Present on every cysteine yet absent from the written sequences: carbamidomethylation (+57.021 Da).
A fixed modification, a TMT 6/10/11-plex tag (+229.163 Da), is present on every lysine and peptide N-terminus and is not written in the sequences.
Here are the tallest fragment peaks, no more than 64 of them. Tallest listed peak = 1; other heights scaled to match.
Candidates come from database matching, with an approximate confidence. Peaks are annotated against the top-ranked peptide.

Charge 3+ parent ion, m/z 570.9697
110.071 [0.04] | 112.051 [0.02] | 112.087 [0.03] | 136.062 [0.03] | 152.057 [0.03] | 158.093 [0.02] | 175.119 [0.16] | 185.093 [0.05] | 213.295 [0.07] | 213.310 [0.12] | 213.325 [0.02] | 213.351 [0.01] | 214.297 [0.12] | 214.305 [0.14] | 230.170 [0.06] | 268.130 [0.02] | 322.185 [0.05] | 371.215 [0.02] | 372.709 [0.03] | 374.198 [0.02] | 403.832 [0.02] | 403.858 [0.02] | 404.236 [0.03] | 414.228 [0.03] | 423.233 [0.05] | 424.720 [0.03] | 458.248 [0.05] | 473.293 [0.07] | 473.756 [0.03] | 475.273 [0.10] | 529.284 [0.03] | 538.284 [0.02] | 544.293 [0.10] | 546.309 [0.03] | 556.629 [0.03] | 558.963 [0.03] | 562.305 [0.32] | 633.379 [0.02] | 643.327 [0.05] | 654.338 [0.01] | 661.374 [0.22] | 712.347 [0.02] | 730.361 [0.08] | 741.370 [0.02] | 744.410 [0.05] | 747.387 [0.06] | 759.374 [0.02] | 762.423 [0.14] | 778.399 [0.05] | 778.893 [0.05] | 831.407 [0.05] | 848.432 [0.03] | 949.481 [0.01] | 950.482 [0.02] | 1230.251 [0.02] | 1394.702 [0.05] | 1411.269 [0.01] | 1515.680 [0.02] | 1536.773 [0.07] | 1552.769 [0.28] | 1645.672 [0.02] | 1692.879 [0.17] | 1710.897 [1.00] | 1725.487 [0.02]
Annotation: 175.119 -> y1 +R, 546.309 -> y5, 747.387 -> y7 +SN, 374.198 -> y7^2, 848.432 -> y8 +T, 424.720 -> y8^2, 949.481 -> y9 +T, 654.338 -> y13^2, 1394.702 -> y14 +S, 404.236 -> b2 +SS, 475.273 -> b3 +A, 562.305 -> b4 +S, 661.374 -> b5 +V, 762.423 -> b6 +T, 1536.773 -> b14, 158.093 -> y1-NH3, 371.215 -> y3-NH3, 458.248 -> y4-NH3, 529.284 -> y5-NH3, 643.327 -> y6-NH3, 730.361 -> y7-NH3, 831.407 -> y8-NH3, 544.293 -> b4-H2O, 744.410 -> b6-H2O, 633.379 -> a5, 1710.897 -> prec, 112.087 -> imm(R-NH3), 230.170 -> cleaved tag, 950.482 -> y9 M+1
Likeliest peptide: SSASVTTTSNASGRR (confidence 99%)
Modifications: only the fixed ones | Elemental formula: C64[13C]4H120N23[15N]O27 | Theoretical neutral mass: 1709.8859 Da | Error: +0.8 ppm | Matched intensity: 62% | Termini: one end was not made by the enzyme | Order not fixed by the main ion series: S9-N10, A11-R14

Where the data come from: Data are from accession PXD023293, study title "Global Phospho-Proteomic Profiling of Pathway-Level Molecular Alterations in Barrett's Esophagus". The origin of the sample is Homo sapiens. Recorded for this sample: material: esophageal biopsy; multiplexed: Barrett's esophagus, paired adjacent normal and non-Barrett's control biopsies. The peptides come from proteins digested with trypsin. Run on Q Exactive HF-X. Fragment peaks have been charge-reduced to 1+ wherever their charge could be determined.